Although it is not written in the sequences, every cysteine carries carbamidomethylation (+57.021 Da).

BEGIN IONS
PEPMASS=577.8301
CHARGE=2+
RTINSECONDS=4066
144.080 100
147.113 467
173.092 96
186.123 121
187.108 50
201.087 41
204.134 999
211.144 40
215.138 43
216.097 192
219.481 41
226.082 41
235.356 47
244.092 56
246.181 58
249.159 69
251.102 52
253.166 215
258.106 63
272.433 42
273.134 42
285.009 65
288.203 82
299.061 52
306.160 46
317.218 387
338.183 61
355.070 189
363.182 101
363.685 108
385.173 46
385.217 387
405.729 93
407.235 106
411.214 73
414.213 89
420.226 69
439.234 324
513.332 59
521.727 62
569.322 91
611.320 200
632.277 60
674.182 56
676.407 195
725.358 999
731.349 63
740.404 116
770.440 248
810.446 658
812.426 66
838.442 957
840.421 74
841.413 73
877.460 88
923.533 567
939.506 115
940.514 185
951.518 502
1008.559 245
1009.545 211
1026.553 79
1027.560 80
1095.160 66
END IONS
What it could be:
  LRDPENLLGK (99%)
Theoretical neutral mass: 1153.6455 Da
Bonds covered: 6 of 9
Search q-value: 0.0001
Residues whose order the peaks leave open: L1-D3, P4-E5
Assignments:
ion	m/z
y1	147.113
y2-H2O	186.123
y2-NH3	187.108
y2	204.134
int(EN-CO)	216.097
int(EN-H2O)	226.082
int(EN)	244.092
b2-NH3	253.166
b5++	306.160
y3	317.218
b6++	363.182
b3	385.217
b7-NH3++	411.214
p-NH3++	569.322
b5	611.320
b6	725.358
y7	770.440
a7	810.446
b7	838.442
a8	923.533
b8	951.518

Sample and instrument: Experimental condition: organism: Bdellovibrio bacteriovorus; material: cells; extract: whole cell extract; method: Q Exactive, HCD, 120 min gradient. The protease used was trypsin. Precursor fragmentation: HCD.